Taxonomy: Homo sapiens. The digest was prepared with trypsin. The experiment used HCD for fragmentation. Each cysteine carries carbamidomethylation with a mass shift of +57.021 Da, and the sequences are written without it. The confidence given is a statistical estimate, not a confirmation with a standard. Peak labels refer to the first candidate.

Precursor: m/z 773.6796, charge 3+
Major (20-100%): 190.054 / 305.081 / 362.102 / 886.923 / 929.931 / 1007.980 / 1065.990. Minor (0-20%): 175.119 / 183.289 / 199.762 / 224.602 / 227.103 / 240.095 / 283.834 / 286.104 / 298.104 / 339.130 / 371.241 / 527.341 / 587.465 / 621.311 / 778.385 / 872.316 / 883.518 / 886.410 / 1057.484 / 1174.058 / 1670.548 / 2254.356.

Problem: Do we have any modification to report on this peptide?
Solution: Yes, it is modified: acetylation on the N-terminus and oxidation on M1.

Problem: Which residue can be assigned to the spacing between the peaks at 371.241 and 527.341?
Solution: Observed 156.100, residue mass 156.101, matched to arginine (R).

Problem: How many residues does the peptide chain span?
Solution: The peptide is 20 residues long.

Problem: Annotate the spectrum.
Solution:
y1 175.119
b1 190.054
b3-CH4SO 298.104
b2 305.081
b3 362.102
y3 371.241
y4 527.341
y10++ 621.311
y7 883.518
y15++ 886.410
y16++ 929.931
y18++ 1007.980

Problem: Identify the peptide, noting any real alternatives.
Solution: (+42.01)-M(+15.99)DGVSSEANEENDNIERPVR
Reliability: 99%

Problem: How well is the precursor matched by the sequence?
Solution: Error in ppm: +3.8 (calculated m/z 773.6766).

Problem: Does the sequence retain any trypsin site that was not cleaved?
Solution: There are none.

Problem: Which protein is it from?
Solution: Outer kinetochore KNL1 complex subunit KNL1 (KNL1, Q8NG31), residues 1 to 20.

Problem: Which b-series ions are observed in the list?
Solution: b1, b2 and b3.